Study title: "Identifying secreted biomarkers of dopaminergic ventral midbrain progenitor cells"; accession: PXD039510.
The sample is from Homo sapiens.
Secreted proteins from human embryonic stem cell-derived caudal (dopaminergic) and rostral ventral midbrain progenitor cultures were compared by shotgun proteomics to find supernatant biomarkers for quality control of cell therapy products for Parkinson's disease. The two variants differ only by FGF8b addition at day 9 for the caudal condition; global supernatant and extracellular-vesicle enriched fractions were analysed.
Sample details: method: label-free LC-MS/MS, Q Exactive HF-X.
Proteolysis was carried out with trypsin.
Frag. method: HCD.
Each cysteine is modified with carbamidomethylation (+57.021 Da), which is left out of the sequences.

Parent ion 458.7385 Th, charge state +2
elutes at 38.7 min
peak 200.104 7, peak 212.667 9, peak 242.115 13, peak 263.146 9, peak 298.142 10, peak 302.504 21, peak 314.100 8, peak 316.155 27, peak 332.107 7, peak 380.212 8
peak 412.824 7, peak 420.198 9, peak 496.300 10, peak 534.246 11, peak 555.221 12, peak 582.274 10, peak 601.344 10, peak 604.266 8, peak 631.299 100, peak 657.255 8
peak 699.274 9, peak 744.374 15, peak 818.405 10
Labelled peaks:
m/z 316.16: y5 2+
m/z 420.20: y3
m/z 534.25: y4
m/z 631.30: y5
m/z 744.37: y6
Sequence: TALPNMNR
Posterior probability: 99%
Elemental formula: C37H65N13O12S
Calculated monoisotopic mass: 915.4596 Da
Explained intensity: 48%
From protein: Cadherin-10 (CDH10, Q9Y6N8)
Location: 220-227
Protein's organism: Homo sapiens
Observed mass: 915.462 Da
Stretches of unproven order: T1-A2, M6-R8